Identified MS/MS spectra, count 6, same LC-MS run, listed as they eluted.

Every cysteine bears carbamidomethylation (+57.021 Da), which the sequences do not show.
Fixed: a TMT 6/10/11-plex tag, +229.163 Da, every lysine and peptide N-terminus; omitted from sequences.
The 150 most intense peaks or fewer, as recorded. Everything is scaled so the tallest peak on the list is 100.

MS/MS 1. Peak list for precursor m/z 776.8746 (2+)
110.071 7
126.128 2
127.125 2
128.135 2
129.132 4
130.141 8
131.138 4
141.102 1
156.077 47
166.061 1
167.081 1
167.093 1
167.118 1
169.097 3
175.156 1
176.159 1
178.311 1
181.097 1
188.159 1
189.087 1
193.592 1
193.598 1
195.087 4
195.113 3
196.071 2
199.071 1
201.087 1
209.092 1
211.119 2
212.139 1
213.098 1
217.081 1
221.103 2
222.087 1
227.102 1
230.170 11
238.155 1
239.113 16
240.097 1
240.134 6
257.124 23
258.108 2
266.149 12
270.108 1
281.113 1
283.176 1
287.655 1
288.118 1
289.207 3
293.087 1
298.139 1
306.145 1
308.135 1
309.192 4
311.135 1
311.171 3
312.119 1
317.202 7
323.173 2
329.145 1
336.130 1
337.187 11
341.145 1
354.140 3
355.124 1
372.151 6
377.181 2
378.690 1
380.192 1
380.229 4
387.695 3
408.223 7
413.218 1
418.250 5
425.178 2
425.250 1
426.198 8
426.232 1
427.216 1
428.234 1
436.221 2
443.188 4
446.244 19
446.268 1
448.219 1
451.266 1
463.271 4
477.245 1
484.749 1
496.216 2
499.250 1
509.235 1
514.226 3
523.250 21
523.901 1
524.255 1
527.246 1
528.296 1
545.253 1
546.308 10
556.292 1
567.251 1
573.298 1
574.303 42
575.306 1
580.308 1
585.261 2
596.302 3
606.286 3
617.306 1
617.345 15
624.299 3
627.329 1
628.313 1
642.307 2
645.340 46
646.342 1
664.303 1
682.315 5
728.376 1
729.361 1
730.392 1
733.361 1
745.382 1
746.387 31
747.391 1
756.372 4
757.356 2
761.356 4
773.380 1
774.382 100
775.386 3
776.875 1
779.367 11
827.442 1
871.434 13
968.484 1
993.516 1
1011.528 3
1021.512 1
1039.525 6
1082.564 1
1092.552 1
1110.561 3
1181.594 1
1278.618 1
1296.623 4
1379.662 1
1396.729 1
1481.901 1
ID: SEQAEPPAAADTH
Posterior probability: 99%
Could also be: -
Elemental formula: C62[13C]4H102N17[15N]O25
Matched intensity: 87%
Backbone bonds with an ion: 12 of 12
Ions assigned: immonium H 110.071, reporter ion 126.128, reporter ion 127.125, reporter ion 128.135, reporter ion 129.132, reporter ion 130.141, reporter ion 131.138, internal PA-CO 141.102, y1 156.077, internal PP-CO 167.118, internal PA 169.097, internal DT-CO 189.087, internal PP 195.113, internal DT-H2O 199.071, internal AE 201.087, internal EP-H2O 209.092, internal DT 217.081, internal EP 227.102, tag ion 230.170, y2-H2O 239.113, internal EQ-H2O 240.097, internal PAA 240.134, y2 257.124, internal EQ 258.108, internal PPA 266.149, internal ADT-H2O 270.108, internal ADT 288.118, a1 289.207, internal AEP 298.139, internal EQA-H2O 311.135, internal PAAA 311.171, b1 317.202, internal EQA 329.145, internal PPAA 337.187, y3-H2O 354.140, y3 372.151, internal PPAAA 408.223, a2 418.250, y4-H2O 425.178, internal QAEP 426.198, b2-H2O 428.234, y4 443.188, b2 446.244, y5-H2O 496.216, y5 514.226, internal PPAAAD 523.250, internal PPAAAD+i 524.255, internal PAAADT 527.246, y11-H2O(2+) 545.253, a3 546.308, b3-H2O 556.292, y6-H2O 567.251, b3 574.303, b3+i 575.306, y6 585.261, a4 617.345, b4-H2O 627.329, b4-NH3 628.313, b4 645.340, b4+i 646.342, y7-H2O 664.303, y7 682.315, a5 746.387, a5+i 747.391, b5-H2O 756.372, b5-NH3 757.356, y8-H2O 761.356, b5 774.382, b5+i 775.386, precursor(2+) 776.875, y8 779.367, b6 871.434, b7 968.484, a8 1011.528, b8-H2O 1021.512, b8 1039.525, a9 1082.564, b9-H2O 1092.552, b9 1110.561, b10 1181.594, b11-H2O 1278.618, b11 1296.623, b12-H2O 1379.662

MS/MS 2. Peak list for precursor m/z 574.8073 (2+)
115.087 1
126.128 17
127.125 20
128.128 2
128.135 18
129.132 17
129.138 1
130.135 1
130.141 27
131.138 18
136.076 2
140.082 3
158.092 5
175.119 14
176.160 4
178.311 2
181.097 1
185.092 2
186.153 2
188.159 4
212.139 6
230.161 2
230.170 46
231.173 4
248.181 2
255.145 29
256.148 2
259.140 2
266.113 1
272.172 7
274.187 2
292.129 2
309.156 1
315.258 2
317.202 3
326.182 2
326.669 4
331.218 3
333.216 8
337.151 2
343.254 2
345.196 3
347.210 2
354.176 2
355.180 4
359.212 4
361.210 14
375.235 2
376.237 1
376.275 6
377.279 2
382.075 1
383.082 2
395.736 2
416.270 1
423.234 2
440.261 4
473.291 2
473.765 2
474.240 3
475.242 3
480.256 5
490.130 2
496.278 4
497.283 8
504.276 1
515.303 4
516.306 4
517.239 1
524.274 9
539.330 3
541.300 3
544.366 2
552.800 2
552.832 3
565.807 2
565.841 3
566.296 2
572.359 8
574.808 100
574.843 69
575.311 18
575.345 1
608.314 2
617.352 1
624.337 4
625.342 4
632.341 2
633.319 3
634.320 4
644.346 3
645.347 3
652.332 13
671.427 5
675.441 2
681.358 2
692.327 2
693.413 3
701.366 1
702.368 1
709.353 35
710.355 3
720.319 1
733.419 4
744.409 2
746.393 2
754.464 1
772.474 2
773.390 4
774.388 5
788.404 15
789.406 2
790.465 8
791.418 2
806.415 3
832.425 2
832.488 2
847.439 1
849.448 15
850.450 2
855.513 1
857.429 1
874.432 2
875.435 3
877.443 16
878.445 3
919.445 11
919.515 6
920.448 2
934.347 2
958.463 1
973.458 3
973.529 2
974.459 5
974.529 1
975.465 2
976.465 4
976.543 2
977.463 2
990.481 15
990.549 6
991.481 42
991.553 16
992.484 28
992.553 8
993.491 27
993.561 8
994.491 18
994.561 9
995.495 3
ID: MYQGPAPR
Posterior probability: 99%
Could also be: -
Elemental formula: C48[13C]4H82N13[15N]O13S
Matched intensity: 52%
Backbone bonds with an ion: 6 of 7
Protein match: Ectonucleotide pyrophosphatase/phosphodiesterase family member 3 (Enpp3, Q6DYE8)
Taxon: Mus musculus
Ions assigned: reporter ion 126.128, reporter ion 127.125, reporter ion 128.128, reporter ion 128.135, reporter ion 129.132, reporter ion 129.138, reporter ion 130.135, reporter ion 130.141, reporter ion 131.138, immonium Y 136.076, y1-NH3 158.092, y1 175.119, tag ion 230.170, tag ion+i 231.173, y2-NH3 255.145, y2-NH3+i 256.148, y2 272.172, y3-NH3 326.182, a1 333.216, internal QGPA 354.176, b1 361.210, y4-NH3 423.234, y4 440.261, y5-NH3 480.256, a2 496.278, y5 497.283, b2 524.274, precursor-H2O(2+) 565.807, precursor-NH3(2+) 566.296, precursor(2+) 574.808, precursor(2+)+i 575.311, y6-NH3 608.314, a3 624.337, a3+i 625.342, b3-H2O 634.320, b3 652.332, a4 681.358, b4-NH3 692.327, b4 709.353, b4+i 710.355, y7 788.404, y7+i 789.406, a6 849.448, a6+i 850.450, b6 877.443, b6+i 878.445

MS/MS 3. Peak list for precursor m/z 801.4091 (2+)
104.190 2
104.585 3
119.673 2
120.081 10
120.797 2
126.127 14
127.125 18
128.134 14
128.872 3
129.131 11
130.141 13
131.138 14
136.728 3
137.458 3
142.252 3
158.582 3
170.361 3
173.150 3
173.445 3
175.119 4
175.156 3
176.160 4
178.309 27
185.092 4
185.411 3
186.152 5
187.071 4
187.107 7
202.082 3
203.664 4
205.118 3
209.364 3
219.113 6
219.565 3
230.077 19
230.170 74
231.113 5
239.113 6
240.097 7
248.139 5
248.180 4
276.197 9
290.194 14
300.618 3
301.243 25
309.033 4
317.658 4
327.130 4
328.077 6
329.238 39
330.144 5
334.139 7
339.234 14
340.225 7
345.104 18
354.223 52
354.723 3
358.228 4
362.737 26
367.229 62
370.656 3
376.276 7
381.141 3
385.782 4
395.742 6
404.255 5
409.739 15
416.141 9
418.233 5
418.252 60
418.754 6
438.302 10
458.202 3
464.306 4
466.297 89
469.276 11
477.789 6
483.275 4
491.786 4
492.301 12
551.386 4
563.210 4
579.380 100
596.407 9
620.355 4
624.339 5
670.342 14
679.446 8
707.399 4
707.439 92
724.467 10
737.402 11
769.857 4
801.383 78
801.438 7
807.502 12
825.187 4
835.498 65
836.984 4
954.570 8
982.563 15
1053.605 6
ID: HVLQQFADNDVS
Posterior probability: 99%
Could also be: -
Elemental formula: C67[13C]4H109N18[15N]O23
Matched intensity: 55%
Backbone bonds with an ion: 8 of 11
Protein match: Peroxisomal multifunctional enzyme type 2 (Hsd17b4, P51660)
Taxon: Mus musculus
Ions assigned: immonium F 120.081, reporter ion 126.127, reporter ion 127.125, reporter ion 128.134, reporter ion 129.131, reporter ion 130.141, reporter ion 131.138, internal AD 187.071, y2-H2O 187.107, internal DN-CO 202.082, y2 205.118, internal FA 219.113, internal DN 230.077, tag ion 230.170, internal FAD 334.139, a1 339.234, internal DND 345.104, b1 367.229, internal ADND 416.141, a2 438.302, b2 466.297, internal VLQQ 469.276, b6-NH3(2+) 483.275, b6(2+) 491.786, a3 551.386, b3 579.380, a4 679.446, b4 707.439, a5 807.502, b5 835.498, a6 954.570, b6 982.563, b7 1053.605

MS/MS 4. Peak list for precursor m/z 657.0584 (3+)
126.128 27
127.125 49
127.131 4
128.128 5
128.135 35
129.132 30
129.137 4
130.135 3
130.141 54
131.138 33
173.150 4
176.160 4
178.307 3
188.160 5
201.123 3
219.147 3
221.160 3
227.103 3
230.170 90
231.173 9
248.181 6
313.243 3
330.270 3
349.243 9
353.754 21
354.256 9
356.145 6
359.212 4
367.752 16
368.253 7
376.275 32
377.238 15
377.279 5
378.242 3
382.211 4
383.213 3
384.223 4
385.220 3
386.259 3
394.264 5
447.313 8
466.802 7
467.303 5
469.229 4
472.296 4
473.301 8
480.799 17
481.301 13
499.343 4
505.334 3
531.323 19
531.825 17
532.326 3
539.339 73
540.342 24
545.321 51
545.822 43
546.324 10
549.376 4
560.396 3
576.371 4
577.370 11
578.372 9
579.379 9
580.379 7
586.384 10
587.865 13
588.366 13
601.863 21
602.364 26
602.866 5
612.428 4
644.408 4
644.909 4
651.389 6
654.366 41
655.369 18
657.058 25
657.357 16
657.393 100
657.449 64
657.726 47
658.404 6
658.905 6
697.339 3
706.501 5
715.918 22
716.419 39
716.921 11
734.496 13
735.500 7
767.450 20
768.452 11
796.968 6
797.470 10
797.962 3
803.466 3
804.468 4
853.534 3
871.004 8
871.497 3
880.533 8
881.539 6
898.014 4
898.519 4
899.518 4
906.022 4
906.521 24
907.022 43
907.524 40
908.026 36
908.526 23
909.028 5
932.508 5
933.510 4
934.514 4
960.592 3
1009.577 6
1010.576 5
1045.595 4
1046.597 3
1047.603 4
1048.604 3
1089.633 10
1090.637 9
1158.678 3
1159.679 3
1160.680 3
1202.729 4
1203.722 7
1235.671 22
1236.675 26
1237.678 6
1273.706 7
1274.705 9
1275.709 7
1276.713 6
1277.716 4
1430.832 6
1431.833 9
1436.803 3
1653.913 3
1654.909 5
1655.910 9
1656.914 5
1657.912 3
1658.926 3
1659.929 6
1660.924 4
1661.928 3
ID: FKPEELIDYK
Posterior probability: 99%
Could also be: -
Elemental formula: C85[13C]12H152N15[15N]3O24
Matched intensity: 56%
Backbone bonds with an ion: 8 of 9
Ions assigned: reporter ion 126.128, reporter ion 127.125, reporter ion 127.131, reporter ion 128.128, reporter ion 128.135, reporter ion 129.132, reporter ion 129.137, reporter ion 130.135, reporter ion 130.141, reporter ion 131.138, internal PE 227.103, tag ion 230.170, tag ion+i 231.173, a1 349.243, internal PEE 356.145, b2(2+) 367.752, b2(2+)+i 368.253, y1 376.275, b1 377.238, y1+i 377.279, b1+i 378.242, internal PEEL 469.229, b4(2+) 480.799, b4(2+)+i 481.301, y2 539.339, y2+i 540.342, b5(2+) 545.321, b5(2+)+i 545.822, b5(2+)+2i 546.324, b6(2+) 601.863, b6(2+)+i 602.364, b6(2+)+2i 602.866, precursor-NH3(3+) 651.389, y3 654.366, y3+i 655.369, precursor(3+) 657.058, internal PEELID 697.339, a2 706.501, b8(2+) 715.918, b8(2+)+i 716.419, b8(2+)+2i 716.921, b2 734.496, b2+i 735.500, y4 767.450, y4+i 768.452, y9(2+) 796.968, y9(2+)+i 797.470, y5 880.533, y5+i 881.539, b4 960.592, y6 1009.577, y6+i 1010.576, b5 1089.633, b5+i 1090.637, y8 1235.671, y8+i 1236.675, y8+2i 1237.678, b8 1430.832, b8+i 1431.833

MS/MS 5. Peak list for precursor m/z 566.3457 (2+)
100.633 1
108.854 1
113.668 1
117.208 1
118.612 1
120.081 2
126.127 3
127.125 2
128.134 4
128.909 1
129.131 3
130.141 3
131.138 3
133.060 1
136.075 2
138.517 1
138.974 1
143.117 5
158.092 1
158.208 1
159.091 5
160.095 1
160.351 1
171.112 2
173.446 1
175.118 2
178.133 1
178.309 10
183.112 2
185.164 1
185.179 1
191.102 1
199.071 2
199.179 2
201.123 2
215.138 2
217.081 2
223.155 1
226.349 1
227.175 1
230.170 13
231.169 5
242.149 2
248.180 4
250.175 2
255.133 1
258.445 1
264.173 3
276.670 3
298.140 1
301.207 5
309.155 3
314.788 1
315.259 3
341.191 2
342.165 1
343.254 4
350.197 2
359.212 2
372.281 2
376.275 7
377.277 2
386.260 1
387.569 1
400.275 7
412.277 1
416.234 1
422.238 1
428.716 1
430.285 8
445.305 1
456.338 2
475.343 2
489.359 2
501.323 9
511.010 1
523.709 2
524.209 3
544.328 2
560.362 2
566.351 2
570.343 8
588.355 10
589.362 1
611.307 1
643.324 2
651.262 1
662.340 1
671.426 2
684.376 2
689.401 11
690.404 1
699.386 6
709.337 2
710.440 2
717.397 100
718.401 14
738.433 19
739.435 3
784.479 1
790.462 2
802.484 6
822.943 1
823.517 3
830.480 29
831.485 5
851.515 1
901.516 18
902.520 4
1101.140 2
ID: AVTSEIAVL
Posterior probability: 99%
Could also be: -
Elemental formula: C48[13C]4H91N10[15N]O16
Matched intensity: 64%
Backbone bonds with an ion: 7 of 8
Protein match: Dolichyl-diphosphooligosaccharide--protein glycosyltransferase subunit 1 (Rpn1, Q91YQ5)
Taxon: Mus musculus
Ions assigned: reporter ion 126.127, reporter ion 127.125, reporter ion 128.134, reporter ion 129.131, reporter ion 130.141, reporter ion 131.138, internal AV-CO 143.117, internal AV 171.112, internal VT-H2O 183.112, internal SE-H2O 199.071, internal VT 201.123, internal SE 217.081, tag ion 230.170, y2 231.169, b1 301.207, a2 372.281, b2 400.275, b3 501.323, y5 544.328, a4 560.362, b4-H2O 570.343, b4 588.355, b4+i 589.362, a5 689.401, a5+i 690.404, b5-H2O 699.386, b5 717.397, b5+i 718.401, a6 802.484, b6 830.480, b6+i 831.485, b7 901.516, b7+i 902.520

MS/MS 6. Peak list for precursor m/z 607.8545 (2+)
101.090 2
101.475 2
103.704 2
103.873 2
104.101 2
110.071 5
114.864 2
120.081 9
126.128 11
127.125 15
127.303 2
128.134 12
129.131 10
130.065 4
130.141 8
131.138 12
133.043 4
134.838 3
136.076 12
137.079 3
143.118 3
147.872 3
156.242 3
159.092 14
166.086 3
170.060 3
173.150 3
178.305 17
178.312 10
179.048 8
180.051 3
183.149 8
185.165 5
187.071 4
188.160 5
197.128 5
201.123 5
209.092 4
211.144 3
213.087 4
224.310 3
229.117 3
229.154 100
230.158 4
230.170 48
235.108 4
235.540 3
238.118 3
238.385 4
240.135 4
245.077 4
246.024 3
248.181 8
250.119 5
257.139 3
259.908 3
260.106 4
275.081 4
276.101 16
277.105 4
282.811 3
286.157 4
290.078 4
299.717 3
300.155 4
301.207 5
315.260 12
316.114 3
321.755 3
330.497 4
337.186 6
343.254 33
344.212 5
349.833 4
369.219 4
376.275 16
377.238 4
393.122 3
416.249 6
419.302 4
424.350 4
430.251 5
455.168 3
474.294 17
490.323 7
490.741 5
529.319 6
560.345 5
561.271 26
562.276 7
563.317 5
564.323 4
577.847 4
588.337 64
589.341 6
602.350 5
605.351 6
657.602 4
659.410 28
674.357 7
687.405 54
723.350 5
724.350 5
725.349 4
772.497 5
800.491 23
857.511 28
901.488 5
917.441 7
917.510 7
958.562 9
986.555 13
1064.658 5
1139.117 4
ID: IMNVIGEPI
Posterior probability: 99%
Could also be: -
Elemental formula: C52[13C]4H96N11[15N]O15S
Matched intensity: 53%
Backbone bonds with an ion: 7 of 8
Protein match: ATP synthase F(1) complex catalytic subunit beta, mitochondrial (Atp5f1b, P56480)
Taxon: Mus musculus
Ions assigned: reporter ion 126.128, reporter ion 127.125, reporter ion 128.134, reporter ion 129.131, reporter ion 130.141, reporter ion 131.138, y2-H2O 211.144, y2 229.154, y2+i 230.158, tag ion 230.170, internal IGE 300.155, a1 315.260, b1 343.254, b2 474.294, a3 560.345, b3 588.337, b3+i 589.341, a4 659.410, b4 687.405, a5 772.497, b5 800.491, b6 857.511, a7 958.562, b7 986.555

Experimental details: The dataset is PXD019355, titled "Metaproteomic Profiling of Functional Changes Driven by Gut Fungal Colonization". The sample derives from Mus musculus. Jejunal tissue lysed by bead-beating, trypsin digested, TMT 6-plex labelled, C18 nanoLC 120 min gradient, Orbitrap Fusion Lumos with MS2 and MS3 (SPS) acquisition. Digestion of the proteins employed trypsin. Spectra were acquired by HCD fragmentation; the instrument was Orbitrap Fusion Lumos.